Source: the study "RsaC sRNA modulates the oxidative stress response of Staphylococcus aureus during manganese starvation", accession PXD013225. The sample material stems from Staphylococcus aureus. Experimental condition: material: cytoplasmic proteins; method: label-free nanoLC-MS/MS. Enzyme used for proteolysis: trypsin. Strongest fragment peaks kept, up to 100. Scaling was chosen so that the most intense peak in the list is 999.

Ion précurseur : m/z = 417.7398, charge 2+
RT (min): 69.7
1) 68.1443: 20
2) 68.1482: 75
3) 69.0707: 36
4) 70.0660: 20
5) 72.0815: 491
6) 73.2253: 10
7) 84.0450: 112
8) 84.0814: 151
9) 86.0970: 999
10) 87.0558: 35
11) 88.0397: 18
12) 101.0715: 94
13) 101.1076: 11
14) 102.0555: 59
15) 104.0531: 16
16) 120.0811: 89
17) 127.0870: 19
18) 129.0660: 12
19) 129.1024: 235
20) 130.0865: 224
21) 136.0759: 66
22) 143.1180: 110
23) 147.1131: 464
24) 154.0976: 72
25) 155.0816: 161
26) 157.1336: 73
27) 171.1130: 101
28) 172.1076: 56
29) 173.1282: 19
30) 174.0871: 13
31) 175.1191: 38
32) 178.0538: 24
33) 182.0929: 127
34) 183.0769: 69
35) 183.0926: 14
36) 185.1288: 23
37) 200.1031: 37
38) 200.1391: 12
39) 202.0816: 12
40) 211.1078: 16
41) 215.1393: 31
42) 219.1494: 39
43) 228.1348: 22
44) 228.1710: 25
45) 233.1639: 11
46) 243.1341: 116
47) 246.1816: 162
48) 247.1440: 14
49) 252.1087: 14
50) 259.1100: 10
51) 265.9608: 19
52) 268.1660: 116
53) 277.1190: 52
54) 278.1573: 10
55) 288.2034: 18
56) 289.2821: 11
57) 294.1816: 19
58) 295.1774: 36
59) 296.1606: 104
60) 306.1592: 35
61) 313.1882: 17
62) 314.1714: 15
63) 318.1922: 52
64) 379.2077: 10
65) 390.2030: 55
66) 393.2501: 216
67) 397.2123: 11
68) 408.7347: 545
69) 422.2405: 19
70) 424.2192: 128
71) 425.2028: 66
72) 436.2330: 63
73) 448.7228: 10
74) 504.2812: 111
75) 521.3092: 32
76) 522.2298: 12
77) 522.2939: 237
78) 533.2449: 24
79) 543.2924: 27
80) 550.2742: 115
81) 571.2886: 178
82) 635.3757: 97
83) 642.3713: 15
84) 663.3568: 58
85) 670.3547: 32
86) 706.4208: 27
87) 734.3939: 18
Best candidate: QAIEFVK
How sure: high, 99%
Elemental formula: C39H63N9O11; Mass error: +0.4 ppm; Intensity explained: 78%; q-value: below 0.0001; Precursor neutral mass: 833.465 Da; Residues whose order the peaks leave open: none
Peaks accounted for: {"V immonium": 72.0815, "E-H2O immonium": 84.0450, "K-NH3 immonium": 84.0814, "L/I immonium": 86.0970, "a1": 101.0715, "K immonium": 101.1076, "E immonium": 102.0555, "F immonium": 120.0811, "y1-H2O": 129.1024, "y1-NH3": 130.0865, "y1": 147.1131, "internal-AI-CO": 157.1336, "a2": 172.1076, "b2-H2O": 182.0929, "b2-NH3": 183.0769, "internal-AI": 185.1288, "b2": 200.1031, "internal-IE-CO": 215.1393, "internal-FV-CO": 219.1494, "y2-H2O": 228.1710, "internal-IE": 243.1341, "y2": 246.1816, "internal-FV": 247.1440, "internal-EF-H2O": 259.1100, "internal-EF": 277.1190, "b3-H2O": 295.1774, "b3-NH3": 296.1606, "b3": 313.1882, "internal-AIE": 314.1714, "y5(2+)": 318.1922, "internal-IEF": 390.2030, "y3": 393.2501, "parent-H2O(2+)": 408.7347, "b4-H2O": 424.2192, "b4-NH3": 425.2028, "y4-H2O": 504.2812, "y4": 522.2939, "b5-H2O": 571.2886, "y5": 635.3757, "b6-H2O": 670.3547, "y6": 706.4208}